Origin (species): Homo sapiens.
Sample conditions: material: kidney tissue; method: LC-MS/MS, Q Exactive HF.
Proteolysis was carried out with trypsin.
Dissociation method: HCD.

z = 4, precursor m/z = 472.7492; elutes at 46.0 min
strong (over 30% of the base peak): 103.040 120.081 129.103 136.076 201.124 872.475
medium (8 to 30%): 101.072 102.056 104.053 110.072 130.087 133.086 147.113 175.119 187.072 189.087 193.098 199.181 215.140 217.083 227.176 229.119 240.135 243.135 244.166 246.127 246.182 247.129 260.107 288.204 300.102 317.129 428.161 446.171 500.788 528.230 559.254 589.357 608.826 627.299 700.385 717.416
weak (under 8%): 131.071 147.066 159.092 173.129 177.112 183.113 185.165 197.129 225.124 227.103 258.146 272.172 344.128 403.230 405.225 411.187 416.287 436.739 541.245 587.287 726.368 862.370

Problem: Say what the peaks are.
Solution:
147.113: y1 +K
246.182: y2 +V
173.129: y3++ +V
416.287: y4 +A
872.475: y8
436.739: y8++
500.788: y9++ +K
608.826: y11++ +SE
187.072: b2 +EG
446.171: b4 +MQ
559.254: b5 +L
129.103: y1-H2O
130.087: y1-NH3
300.102: b3-H2O
428.161: b4-H2O
541.245: b5-H2O
102.056: a1
317.129: internal GMQ
528.230: internal PETEA
627.299: internal PETEAV
101.072: imm. Q
104.053: imm. M

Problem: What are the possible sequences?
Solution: EGMQLISEKPETEAVVK (almost certain)

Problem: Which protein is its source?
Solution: Spectrin beta chain, non-erythrocytic 1 (SPTBN1, Q01082), residues 1336 to 1352.